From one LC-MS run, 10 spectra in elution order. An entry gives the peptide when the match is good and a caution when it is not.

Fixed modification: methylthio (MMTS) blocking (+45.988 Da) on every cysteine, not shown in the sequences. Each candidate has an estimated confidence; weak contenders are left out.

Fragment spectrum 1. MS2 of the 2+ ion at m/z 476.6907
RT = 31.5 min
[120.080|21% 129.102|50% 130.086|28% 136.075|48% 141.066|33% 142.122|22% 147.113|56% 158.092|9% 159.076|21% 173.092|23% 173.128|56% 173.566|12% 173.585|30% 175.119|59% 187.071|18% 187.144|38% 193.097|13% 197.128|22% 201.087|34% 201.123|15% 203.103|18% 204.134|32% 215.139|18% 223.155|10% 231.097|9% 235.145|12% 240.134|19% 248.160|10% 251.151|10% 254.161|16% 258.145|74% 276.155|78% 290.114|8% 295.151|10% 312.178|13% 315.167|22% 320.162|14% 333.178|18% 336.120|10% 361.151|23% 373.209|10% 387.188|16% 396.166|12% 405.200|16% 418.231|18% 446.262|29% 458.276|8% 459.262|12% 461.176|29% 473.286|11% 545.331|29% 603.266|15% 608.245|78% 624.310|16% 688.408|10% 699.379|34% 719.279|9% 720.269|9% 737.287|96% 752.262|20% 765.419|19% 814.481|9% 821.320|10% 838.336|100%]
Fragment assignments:
129.10,y1-H2O
130.09,y1-NH3
147.11,y1
173.13,a2
201.12,b2
258.15,y2-H2O
276.16,y2
603.27,y5
752.26,y6
Match: SICPDDEK
Conf.: 0.95
Chemical formula: C37H61N9O16S2 | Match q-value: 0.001 | Measured neutral mass: 951.367 Da
Another precursor seems to contribute: ITEFCHR [z=2] - y1 175.12, b2 215.14, y2 312.18, y3 461.18, y4 608.25, y5 737.29, y6 838.34

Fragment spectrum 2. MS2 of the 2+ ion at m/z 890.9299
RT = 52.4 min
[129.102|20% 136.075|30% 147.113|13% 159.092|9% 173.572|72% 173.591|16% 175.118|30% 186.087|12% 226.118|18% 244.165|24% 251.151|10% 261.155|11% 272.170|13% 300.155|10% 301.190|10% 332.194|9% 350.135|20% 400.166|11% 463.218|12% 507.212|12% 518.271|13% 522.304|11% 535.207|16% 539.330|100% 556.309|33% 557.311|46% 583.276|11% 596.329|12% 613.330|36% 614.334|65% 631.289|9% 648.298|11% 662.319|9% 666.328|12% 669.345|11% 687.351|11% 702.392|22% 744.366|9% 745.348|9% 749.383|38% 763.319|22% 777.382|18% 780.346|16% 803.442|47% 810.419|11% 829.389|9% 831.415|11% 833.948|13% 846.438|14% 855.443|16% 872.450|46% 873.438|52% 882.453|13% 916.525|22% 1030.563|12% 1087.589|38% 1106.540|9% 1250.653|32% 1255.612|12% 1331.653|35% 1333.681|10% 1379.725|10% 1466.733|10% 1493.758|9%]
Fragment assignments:
136.08,Imm-Y
175.12,y1
186.09,b2
350.14,int(EYG)
522.30,y5-NH3
539.33,y5
702.39,y6
803.44,y7
916.53,y8
1030.56,y9
1087.59,y10
1250.65,y11
1466.73,y13
Match: GQESEYGNITYPPAVR
Conf.: 0.99
Chemical formula: C78H117N21O27 | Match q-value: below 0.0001 | Measured neutral mass: 1779.845 Da

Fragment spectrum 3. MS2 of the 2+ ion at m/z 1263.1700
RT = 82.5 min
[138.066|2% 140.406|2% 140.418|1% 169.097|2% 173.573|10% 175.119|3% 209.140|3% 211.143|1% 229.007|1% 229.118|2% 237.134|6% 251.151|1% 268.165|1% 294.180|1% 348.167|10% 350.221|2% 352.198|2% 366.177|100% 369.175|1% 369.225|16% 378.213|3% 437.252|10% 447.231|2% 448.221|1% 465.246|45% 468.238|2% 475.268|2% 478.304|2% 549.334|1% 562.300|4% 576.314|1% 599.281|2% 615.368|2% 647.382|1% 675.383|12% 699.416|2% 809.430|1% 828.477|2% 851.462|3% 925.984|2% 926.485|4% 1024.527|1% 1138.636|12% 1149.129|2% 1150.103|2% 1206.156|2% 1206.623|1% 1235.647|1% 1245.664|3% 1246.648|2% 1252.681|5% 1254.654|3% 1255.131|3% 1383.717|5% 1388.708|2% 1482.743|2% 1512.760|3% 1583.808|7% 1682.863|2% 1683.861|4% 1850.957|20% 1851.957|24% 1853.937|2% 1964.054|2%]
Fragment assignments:
169.10,int(PA)
175.12,y1
209.14,int(HV-CO)
211.14,int(PI)
229.12,b2
237.13,int(HV)
251.15,int(LH)
268.17,int(PAV)
294.18,int(VPP)
348.17,b3-H2O
350.22,int(LHV)
352.20,y3-NH3
366.18,b3
369.23,y3
437.25,a4
447.23,b4-H2O
465.25,b4
478.30,int(PIPAV)
562.30,b5
615.37,y5
675.38,b6
828.48,y7
925.98,y17++
1138.64,y10
1149.13,y21++
1235.65,y11-NH3
1252.68,y11
1254.65,precursor-NH3++
1383.72,y12
1512.76,y13
1583.81,y14
1682.86,y15
1683.86,y15 isotope
1850.96,y17
1851.96,y17 isotope
1964.05,y18
Match: DLHVPIPAVAEMNPNVNVFVPPR
Conf.: 0.99
Chemical formula: C115H181N31O31S | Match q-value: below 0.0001 | Measured neutral mass: 2524.325 Da

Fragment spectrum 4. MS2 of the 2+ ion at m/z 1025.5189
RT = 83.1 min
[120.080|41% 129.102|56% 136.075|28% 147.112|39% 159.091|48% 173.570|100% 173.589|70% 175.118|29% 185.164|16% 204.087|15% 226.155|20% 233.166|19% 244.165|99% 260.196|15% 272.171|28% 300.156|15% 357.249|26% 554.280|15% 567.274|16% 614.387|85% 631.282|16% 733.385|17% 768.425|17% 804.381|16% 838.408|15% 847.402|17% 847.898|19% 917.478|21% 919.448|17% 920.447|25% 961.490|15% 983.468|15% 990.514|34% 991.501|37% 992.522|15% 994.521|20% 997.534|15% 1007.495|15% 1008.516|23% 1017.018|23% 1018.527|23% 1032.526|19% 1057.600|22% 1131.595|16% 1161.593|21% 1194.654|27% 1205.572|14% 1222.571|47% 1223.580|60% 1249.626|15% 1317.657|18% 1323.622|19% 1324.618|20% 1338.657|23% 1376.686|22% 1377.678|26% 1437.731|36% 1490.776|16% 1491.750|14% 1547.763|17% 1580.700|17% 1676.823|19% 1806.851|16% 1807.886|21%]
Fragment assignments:
120.08,Imm-F
129.10,y1-H2O
147.11,y1
226.16,y2-H2O
244.17,y2
300.16,int(LAD)
357.25,y3
733.39,y6
804.38,b7
838.41,b15-H2O++
847.40,b15++
847.90,b15++ isotope
917.48,b8
919.45,y8
961.49,y17++
1017.02,precursor-NH3++
1018.53,b9
1032.53,y9
1131.60,b10
1317.66,b12
1580.70,b14
1806.85,b16
Match: KFLDGNELTLADCNLLPK
Conf.: 0.99
Chemical formula: C90H148N22O28S2 | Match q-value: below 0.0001 | Measured neutral mass: 2049.023 Da

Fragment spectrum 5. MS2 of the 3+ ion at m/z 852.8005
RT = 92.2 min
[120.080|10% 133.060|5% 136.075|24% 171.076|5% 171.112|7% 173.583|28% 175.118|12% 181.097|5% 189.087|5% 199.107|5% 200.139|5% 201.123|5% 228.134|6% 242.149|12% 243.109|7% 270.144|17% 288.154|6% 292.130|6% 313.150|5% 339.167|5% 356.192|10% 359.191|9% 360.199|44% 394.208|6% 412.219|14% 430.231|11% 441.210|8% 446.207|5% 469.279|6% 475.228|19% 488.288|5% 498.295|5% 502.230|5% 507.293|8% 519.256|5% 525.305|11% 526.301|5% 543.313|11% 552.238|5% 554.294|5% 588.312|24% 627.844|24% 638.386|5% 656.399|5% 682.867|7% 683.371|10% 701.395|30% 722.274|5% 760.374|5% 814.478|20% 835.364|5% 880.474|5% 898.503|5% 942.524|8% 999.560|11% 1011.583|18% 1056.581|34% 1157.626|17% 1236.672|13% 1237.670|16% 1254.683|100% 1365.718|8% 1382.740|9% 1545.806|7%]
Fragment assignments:
136.08,Imm-Y
171.08,b2-H2O
171.11,int(VA)
175.12,y1
181.10,int(PT-H2O)
189.09,b2
199.11,int(PT)
200.14,int(NL-CO)
201.12,int(TV)
228.13,int(NL)
242.15,int(LQ)
243.11,int(QN)
270.14,b3-H2O
288.15,b3
292.13,int(YQ)
313.15,int(PTGG)
356.19,int(LQN)
359.19,b4
360.20,y3
412.22,b5-H2O
430.23,b5
441.21,int(PTGGQ)
469.28,int(LLQN)
475.23,y4
519.26,int(QNLY)
525.31,b6-H2O
543.31,b6
554.29,int(PTGGQL)
588.31,y5
627.84,y12++
638.39,b7-H2O
656.40,b7
682.87,y13-H2O++
683.37,y13-H2O++ isotope
701.40,y6
814.48,y7
898.50,b9
999.56,y9
1011.58,b10
1056.58,y10
1157.63,y11
1236.67,y12-H2O
1237.67,y12-H2O isotope
1254.68,y12
1365.72,y13-NH3
1382.74,y13
1545.81,y14
Match: STVAALLQNLYQPTGGQLLLDGQR
Conf.: 0.99
Chemical formula: C112H186N32O36 | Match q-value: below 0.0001 | Measured neutral mass: 2555.380 Da

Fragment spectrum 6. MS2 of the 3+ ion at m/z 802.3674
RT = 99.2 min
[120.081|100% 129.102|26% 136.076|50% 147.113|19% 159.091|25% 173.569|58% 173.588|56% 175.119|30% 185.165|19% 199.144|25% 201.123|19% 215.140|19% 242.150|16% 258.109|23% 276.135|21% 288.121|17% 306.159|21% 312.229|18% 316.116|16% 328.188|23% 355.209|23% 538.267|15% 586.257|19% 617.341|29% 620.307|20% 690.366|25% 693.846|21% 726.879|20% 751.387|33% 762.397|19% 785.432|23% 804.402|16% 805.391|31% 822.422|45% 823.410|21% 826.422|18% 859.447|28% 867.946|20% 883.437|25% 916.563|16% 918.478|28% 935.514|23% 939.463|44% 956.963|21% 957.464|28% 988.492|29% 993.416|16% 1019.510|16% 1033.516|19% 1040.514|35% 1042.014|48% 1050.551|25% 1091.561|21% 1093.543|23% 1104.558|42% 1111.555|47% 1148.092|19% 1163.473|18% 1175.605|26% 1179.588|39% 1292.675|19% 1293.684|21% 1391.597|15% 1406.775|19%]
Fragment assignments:
120.08,Imm-F
129.10,y1-H2O
147.11,y1
159.09,Imm-W
939.46,y8
993.42,b10
1040.51,y9
1093.54,y10-H2O
1111.56,y10
Match: VSCLGVTDDGMAVATGSWDSFLK
Conf.: 0.60
Measured neutral mass: 2404.080 Da

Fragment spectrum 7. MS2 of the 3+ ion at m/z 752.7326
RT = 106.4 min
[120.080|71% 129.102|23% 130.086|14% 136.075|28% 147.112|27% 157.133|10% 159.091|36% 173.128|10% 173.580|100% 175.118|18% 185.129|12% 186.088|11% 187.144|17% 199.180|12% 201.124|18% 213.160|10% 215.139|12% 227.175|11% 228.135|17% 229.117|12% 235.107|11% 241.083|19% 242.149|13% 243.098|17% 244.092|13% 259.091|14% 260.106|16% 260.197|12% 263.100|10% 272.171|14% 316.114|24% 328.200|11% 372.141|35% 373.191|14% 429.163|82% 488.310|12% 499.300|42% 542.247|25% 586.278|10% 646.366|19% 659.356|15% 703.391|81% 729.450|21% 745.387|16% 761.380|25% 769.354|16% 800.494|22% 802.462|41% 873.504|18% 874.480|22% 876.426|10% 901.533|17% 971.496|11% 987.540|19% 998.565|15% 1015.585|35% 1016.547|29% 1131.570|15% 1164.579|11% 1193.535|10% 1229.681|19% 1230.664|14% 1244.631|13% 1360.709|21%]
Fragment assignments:
120.08,Imm-F
175.12,y1
228.14,int(VAG)
244.09,int(AGD)
260.11,b3
373.19,b4
499.30,y4
646.37,y5
703.39,y6
802.46,y7
873.50,y8
987.54,y9
Match: GAMLVQDVAGDVLNAVGFPLNR
Conf.: 0.90
Chemical formula: C99H162N28O30S | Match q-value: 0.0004 | Measured neutral mass: 2255.176 Da

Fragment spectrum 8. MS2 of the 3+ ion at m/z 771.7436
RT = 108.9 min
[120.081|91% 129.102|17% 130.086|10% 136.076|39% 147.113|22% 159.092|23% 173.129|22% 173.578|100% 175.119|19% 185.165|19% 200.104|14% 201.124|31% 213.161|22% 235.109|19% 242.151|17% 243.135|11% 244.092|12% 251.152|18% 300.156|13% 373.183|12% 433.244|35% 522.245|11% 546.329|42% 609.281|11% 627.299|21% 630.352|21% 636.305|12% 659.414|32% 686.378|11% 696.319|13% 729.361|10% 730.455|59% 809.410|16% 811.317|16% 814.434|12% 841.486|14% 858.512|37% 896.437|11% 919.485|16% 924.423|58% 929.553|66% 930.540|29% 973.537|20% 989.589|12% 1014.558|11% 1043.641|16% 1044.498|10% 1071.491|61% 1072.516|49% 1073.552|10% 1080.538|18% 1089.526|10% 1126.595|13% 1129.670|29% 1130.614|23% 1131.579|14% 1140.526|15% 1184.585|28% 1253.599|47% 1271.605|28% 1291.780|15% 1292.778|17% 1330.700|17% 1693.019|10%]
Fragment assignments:
120.08,Imm-F
129.10,y1-H2O
130.09,y1-NH3
147.11,y1
200.10,int(AQ)
201.12,y2-NH3
244.09,b3
251.15,int(IH)
300.16,int(ADI)
433.24,y5
546.33,y6
627.30,b12-H2O++
636.31,b12++
659.41,y7
730.46,y8
841.49,y9-NH3
858.51,y9
924.42,b9
929.55,y10
1071.49,b10
1129.67,y12
1184.59,b11
1253.60,b12-H2O
1271.61,b12
Match: DGADIHSDLFISIAQAILGGTAK
Conf.: 0.99
Chemical formula: C102H165N27O34 | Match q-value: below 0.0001 | Measured neutral mass: 2312.209 Da

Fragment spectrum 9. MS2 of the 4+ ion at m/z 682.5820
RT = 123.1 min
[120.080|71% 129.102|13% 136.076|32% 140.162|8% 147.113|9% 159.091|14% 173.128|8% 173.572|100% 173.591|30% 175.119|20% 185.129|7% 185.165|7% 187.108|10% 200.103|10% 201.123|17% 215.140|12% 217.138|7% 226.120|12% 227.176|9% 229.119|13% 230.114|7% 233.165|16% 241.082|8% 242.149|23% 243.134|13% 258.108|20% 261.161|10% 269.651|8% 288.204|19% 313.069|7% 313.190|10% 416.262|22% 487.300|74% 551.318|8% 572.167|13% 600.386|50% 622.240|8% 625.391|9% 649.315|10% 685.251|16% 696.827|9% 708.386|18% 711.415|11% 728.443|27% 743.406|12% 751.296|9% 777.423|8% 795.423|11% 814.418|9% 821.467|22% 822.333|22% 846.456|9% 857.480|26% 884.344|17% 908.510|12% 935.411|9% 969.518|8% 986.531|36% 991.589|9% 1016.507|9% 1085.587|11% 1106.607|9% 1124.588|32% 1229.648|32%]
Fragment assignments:
136.08,Imm-Y
175.12,y1
288.20,y2
313.07,b2
313.19,int(QLA)
416.26,y3
487.30,y4
572.17,b4
600.39,y5
685.25,b5
711.42,y6-NH3
728.44,y6
857.48,y7
884.34,b7
986.53,y8
1085.59,y9
1229.65,y11
Match: YCMQLAQIQEMIGSVEEQLAQLR
Conf.: 0.99
Chemical formula: C115H191N31O37S4 | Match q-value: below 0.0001 | Measured neutral mass: 2726.299 Da

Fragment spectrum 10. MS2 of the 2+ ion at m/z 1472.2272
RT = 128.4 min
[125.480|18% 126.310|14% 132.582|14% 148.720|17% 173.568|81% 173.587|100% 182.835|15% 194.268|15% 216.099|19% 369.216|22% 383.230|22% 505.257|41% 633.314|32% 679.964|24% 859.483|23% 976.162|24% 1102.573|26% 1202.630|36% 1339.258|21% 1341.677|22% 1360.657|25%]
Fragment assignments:
383.23,b4-H2O
505.26,y4
633.31,y5
859.48,y7
1202.63,y10
Match: SLLSVFEEDAGTLTDYTNQLLQAMQR
Conf.: 0.60
Measured neutral mass: 2942.440 Da

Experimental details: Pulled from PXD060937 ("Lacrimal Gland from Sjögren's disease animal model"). Organism of origin: Mus musculus. Lacrimal glands lysed in 8 M urea buffer, sonicated; 200 µg protein digested with trypsin/Lys-C on S-Trap; nanoLC (C18, 120 min gradient) on Orbitrap Fusion, DDA top-20 HCD, label-free quantitation. The sample: material: lacrimal gland; strain: NOR/LtJ (NOD-derived); health: Sjögren's disease model (dry eye); time: 38 weeks of age; extract: urea lysate, S-Trap tryptic digest. The enzyme used for digestion was trypsin. Which instrument and fragmentation? Orbitrap Fusion ETD and HCD.